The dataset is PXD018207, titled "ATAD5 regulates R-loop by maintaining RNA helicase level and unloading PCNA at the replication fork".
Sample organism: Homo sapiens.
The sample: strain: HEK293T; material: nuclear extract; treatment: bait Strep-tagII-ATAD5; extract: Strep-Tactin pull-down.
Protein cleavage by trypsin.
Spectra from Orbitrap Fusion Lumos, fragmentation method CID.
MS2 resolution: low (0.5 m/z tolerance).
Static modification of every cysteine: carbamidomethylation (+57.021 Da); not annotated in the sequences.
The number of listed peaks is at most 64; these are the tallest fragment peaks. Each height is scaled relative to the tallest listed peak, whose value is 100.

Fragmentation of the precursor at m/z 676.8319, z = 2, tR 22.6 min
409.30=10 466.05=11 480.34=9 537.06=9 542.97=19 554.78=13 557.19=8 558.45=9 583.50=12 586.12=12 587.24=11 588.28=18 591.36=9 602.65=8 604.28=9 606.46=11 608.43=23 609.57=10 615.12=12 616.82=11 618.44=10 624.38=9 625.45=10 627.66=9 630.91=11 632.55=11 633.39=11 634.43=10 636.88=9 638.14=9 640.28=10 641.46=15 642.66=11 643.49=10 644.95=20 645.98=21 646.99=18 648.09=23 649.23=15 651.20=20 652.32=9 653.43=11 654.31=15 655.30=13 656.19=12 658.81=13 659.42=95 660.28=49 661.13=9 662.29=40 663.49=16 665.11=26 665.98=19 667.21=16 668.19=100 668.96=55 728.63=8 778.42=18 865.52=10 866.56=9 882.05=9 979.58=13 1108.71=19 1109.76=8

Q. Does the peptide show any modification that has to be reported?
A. Yes, this peptide carries oxidation on M9.

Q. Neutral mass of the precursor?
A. Mass (neutral) 1351.649 Da, computed as (m/z − 1.00728) × 2.

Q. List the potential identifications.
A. IMENSGIQM[+15.9949]VSK
Probability: 99%

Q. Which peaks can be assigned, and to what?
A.
ion	m/z
y4+	480.34
b5-H2O+	557.19
b5-NH3+	558.45
y5+	608.43
y5+ iso1	609.57
precursor-H2O++	668.19
y7+	778.42
y8+	865.52
y9+	979.58
y10+	1108.71
y10+ iso1	1109.76

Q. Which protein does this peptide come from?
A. ATPase family AAA domain-containing protein 5 (ATAD5, Q96QE3), residues 446 to 457.